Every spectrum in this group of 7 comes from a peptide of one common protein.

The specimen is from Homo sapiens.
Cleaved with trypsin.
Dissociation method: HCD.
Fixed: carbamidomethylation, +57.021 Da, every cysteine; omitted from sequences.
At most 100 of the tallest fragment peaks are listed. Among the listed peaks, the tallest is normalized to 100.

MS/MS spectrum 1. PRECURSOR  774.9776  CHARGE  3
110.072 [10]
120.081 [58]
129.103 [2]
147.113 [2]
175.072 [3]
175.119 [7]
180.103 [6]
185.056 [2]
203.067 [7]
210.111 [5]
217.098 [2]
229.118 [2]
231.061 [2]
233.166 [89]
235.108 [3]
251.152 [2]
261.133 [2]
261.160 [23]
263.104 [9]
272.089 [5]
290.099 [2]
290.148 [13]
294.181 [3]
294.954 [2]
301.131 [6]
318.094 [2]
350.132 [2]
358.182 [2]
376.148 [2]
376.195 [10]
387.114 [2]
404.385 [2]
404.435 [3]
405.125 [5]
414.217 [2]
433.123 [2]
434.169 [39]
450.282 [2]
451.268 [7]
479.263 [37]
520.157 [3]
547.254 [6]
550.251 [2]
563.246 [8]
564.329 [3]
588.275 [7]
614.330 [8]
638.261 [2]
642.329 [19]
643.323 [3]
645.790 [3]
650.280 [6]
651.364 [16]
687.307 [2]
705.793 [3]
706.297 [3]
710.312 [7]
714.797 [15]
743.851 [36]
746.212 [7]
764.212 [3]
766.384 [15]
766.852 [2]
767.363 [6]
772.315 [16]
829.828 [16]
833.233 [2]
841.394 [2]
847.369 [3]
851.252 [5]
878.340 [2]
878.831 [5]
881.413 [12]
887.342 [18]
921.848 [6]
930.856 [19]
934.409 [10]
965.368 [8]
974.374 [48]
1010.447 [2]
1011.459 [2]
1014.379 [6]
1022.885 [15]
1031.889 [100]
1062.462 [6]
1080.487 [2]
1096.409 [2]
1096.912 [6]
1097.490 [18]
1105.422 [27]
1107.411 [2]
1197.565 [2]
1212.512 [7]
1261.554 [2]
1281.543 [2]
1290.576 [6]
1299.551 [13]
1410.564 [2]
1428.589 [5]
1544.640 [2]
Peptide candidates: {"LFDSSDDDESDSEDDSNRFK": "very strong"}
Marked peaks: y18 2+ 1031.889; a2 233.166; immonium F 120.081; y17 2+ 974.374; y19 2+ 1105.422; b2 261.160; y16 2+ 930.856; y15 2+ 887.342; y9 1097.490; y5 651.364; y13 2+ 772.315; y14 2+ 829.828; y12 2+ 714.797; y18-H2O 2+ 1022.885; y6 766.384; y11 1299.551; y7 881.413; int(FD) 263.104; y17-H2O 2+ 965.368; int(DS) 203.067; y10 1212.512; y11 2+ 650.280; y19-NH3 2+ 1096.912; y16-H2O 2+ 921.848; int(DSS-H2O) 272.089; int(DSSD) 405.125; y12 1428.589; y15-NH3 2+ 878.831; int(FD-CO) 235.108; y12-NH3 2+ 706.297; y2 294.181; y12-H2O 2+ 705.793; int(SS) 175.072; y4 564.329; y12-H2O 1410.564; y3 450.282; y19-H2O 2+ 1096.409; int(SDDD) 433.123; y11-H2O 1281.543; int(DS-H2O) 185.056; y8 1010.447; int(DSS) 290.099; y1-H2O 129.103; y15-H2O 2+ 878.340; b3-H2O 358.182; int(DD) 231.061; y1 147.113; b5 550.251; int(SDD) 318.094

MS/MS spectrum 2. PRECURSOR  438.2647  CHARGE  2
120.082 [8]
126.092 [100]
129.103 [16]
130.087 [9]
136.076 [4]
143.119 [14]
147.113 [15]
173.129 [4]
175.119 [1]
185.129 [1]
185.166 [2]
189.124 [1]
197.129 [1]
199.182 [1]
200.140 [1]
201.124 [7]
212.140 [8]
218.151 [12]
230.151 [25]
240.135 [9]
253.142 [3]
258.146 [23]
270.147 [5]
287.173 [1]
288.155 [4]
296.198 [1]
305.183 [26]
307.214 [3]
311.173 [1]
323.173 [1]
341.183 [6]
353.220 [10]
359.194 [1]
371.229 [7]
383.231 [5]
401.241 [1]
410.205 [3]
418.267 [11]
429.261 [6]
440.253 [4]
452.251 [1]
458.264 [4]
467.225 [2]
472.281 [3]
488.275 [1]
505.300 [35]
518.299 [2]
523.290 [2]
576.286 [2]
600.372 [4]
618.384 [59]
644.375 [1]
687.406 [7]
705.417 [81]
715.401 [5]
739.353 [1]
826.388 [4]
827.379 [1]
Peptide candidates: {"[Acetyl]-KSLSLSAK": "very strong"}
Marked peaks: y7 705.417; y6 618.384; y5 505.300; y3 305.183; a2 230.151; b2 258.146; y1-H2O 129.103; y1 147.113; a1 143.119; y2 218.151; y4 418.267; b3-H2O 353.220; b2-H2O 240.135; y1-NH3 130.087; b3 371.229; y2-NH3 201.124; y7-H2O 687.406; prec-H2O 2+ 429.261; b4-H2O 440.253; y3-NH3 288.155; y6-H2O 600.372; b4 458.264; y3-H2O 287.173; y2-H2O 200.140; int(SLSA) 359.194; y4-NH3 401.241; y5-NH3 488.275

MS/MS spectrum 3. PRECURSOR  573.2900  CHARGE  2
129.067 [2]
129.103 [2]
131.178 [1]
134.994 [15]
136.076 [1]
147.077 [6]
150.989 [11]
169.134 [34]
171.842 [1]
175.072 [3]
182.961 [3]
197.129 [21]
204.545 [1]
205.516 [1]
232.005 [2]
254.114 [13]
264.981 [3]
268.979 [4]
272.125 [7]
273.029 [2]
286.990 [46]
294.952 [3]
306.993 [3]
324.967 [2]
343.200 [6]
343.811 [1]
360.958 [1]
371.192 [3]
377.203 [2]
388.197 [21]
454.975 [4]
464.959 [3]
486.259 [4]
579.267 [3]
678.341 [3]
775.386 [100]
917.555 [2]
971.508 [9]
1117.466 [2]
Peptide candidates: {"SSPVPVSDTQ[Deamidated]K": "very strong"}
Marked peaks: y7 775.386; int(PV-CO) 169.134; y7 2+ 388.197; int(PV) 197.129; b3-H2O 254.114; y9 971.508; b3 272.125; a4 343.200; a2 147.077; y9 2+ 486.259; y5 579.267; y6 678.341; b2 175.072; b4 371.192; y1-H2O 129.103; y3 377.203

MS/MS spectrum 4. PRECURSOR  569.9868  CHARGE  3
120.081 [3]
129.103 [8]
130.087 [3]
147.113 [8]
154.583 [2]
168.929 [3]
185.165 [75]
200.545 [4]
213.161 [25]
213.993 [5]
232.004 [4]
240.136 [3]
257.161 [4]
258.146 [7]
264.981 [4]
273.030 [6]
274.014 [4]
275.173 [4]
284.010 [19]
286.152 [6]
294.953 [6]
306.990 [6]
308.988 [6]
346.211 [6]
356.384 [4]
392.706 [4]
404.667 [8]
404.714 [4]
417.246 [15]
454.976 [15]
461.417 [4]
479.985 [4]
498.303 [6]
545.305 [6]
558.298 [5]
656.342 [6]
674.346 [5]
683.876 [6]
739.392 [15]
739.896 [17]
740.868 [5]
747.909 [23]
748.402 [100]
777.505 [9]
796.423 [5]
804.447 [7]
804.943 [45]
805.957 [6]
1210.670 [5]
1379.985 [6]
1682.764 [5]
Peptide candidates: {"VIERPPLTQQ[Deamidated]QAAQK": "strong"}
Marked peaks: y13 2+ 748.402; a2 185.165; y14 2+ 804.943; b2 213.161; y13-NH3 2+ 739.896; y13-H2O 2+ 739.392; y4 417.246; y1-H2O 129.103; y1 147.113; y2-NH3 258.146; y12 2+ 683.876; y5 545.305; int(ER) 286.152; b4 498.303; y3 346.211; y6 674.346; y14-NH3 2+ 796.423; y2 275.173; y2-H2O 257.161; y1-NH3 130.087

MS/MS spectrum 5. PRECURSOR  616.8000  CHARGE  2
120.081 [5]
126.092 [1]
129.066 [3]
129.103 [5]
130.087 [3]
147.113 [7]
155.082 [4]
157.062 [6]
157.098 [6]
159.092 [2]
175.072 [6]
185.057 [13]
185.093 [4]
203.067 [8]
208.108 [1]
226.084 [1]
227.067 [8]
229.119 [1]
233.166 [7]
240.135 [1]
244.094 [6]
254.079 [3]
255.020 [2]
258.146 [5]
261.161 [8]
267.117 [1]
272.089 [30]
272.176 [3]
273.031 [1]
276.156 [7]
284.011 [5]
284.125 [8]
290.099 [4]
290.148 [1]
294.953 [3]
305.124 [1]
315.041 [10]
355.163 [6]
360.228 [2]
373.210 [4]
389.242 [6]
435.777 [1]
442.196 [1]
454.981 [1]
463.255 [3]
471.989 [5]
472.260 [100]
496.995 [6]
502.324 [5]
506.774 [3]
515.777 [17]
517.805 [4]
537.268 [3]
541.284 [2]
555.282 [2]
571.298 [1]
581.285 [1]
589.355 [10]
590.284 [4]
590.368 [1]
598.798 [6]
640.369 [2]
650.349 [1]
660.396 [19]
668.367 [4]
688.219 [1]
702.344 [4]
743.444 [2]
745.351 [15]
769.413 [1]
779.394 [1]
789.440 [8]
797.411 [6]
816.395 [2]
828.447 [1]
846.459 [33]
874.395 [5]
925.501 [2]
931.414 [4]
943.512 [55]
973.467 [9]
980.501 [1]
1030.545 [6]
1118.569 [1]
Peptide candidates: {"N[Deamidated]SSPGEASLLEK": "strong"}
Marked peaks: y9 2+ 472.260; y9 943.512; y8 846.459; b3-H2O 272.089; y6 660.396; y10 2+ 515.777; b2-H2O 185.057; y5 589.355; b2 203.067; y7 789.440; int(PGE) 284.125; y1 147.113; y2 276.156; y10 1030.545; y3 389.242; int(SP-CO) 157.098; a2 175.072; int(PGEA) 355.163; y4 502.324; y1-H2O 129.103; y2-H2O 258.146; b3 290.099; int(PG) 155.082; int(SP) 185.093; y10-H2O 2+ 506.774; y1-NH3 130.087; y9-H2O 2+ 463.255; int(PGEASL) 555.282; y9-H2O 925.501; int(PGEAS) 442.196; y8-H2O 828.447

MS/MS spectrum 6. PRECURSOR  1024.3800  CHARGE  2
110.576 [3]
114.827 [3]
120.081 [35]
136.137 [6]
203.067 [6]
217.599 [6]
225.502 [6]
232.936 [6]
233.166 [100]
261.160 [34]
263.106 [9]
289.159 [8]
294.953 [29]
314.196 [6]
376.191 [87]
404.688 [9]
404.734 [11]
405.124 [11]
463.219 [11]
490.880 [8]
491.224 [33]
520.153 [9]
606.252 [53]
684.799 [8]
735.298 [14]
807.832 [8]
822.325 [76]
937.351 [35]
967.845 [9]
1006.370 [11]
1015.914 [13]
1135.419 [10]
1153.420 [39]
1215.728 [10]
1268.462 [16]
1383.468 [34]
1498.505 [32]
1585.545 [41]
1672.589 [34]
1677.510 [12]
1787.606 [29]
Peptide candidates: {"LFDSSDDDESDSEDDSNR": "very strong"}
Marked peaks: a2 233.166; b3 376.191; y7 822.325; y5 606.252; y14 1585.545; y10 1153.420; y8 937.351; immonium F 120.081; y12 1383.468; b15 1672.589; b2 261.160; y4 491.224; y13 1498.505; y16 1787.606; y11 1268.462; y6 735.298; b9-H2O 1006.370; b4 463.219; y10-H2O 1135.419; int(FD) 263.106; y17 2+ 967.845; y2 289.159; int(DS) 203.067

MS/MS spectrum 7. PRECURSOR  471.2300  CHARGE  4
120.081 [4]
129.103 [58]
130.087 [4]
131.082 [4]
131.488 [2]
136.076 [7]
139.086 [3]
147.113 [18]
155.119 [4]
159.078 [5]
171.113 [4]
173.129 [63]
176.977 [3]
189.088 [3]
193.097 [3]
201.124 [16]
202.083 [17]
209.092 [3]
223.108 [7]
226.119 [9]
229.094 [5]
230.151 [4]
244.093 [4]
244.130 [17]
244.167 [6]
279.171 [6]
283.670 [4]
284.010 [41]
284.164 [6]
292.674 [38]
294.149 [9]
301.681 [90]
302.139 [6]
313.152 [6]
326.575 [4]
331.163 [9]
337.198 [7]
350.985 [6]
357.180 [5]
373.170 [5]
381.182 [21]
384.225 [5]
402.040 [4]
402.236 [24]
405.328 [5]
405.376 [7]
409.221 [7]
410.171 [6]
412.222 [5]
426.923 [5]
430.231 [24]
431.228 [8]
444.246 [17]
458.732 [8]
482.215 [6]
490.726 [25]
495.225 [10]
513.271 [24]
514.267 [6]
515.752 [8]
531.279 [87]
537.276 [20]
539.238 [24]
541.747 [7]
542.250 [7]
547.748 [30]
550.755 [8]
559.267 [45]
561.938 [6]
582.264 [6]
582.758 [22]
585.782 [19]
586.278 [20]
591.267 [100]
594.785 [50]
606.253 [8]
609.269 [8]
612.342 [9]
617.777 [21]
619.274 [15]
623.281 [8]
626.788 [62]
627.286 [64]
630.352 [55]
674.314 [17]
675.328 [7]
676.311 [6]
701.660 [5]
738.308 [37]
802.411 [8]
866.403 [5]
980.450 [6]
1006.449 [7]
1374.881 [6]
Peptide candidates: {"SLKDSVASNNKDQNSM[Oxidation]K": "very strong"}
Marked peaks: y10 2+ 591.267; b5 531.279; y11 2+ M+1 627.286; a2 173.129; y11 2+ 626.788; y1-H2O 129.103; b6 630.352; y11-CH4SO 2+ 594.785; y10-CH4SO 2+ 559.267; y6 738.308; y9 2+ 547.748; y8 2+ 490.726; y9-NH3 2+ 539.238; b5-H2O 513.271; int(KDSV) 430.231; y10-NH3 2+ 582.758; y11-H2O 2+ 617.777; y3 381.182; y1 147.113; int(SN) 202.083; int(KD) 244.130; b4 444.246; y6-CH4SO 674.314; b2 201.124; y4 495.225; y2 294.149; int(KDS) 331.163; b6-H2O 612.342; y5-NH3 606.253; y9-CH4SO 2+ 515.752; y7-CH4SO 802.411; y8-CH4SO 2+ 458.732; y5 623.281; y4-CH4SO 431.228; y8 980.450; y10-H2O 2+ 582.264; y8-NH3 2+ 482.215; int(KDS-H2O) 313.152; y12 2+ 676.311; y7 866.403; int(DSVA) 373.170; int(AS) 159.078; int(NN) 229.094; y1-NH3 130.087; int(AS-CO) 131.082; y2-CH4SO 230.151; int(DQ) 244.093; int(VA) 171.113

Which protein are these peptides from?
Nucleolar protein 8 (NOL8, Q76FK4).

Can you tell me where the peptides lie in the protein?
VIERPPLTQQQAAQK (242-256), SSPVPVSDTQK (267-277), SLKDSVASNNKDQNSMK (588-604), KSLSLSAK (680-687), LFDSSDDDESDSEDDSNR (834-851), LFDSSDDDESDSEDDSNRFK (834-853), NSSPGEASLLEK (1097-1108).

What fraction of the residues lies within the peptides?
Coverage: 83 of 1167 residues, 7%.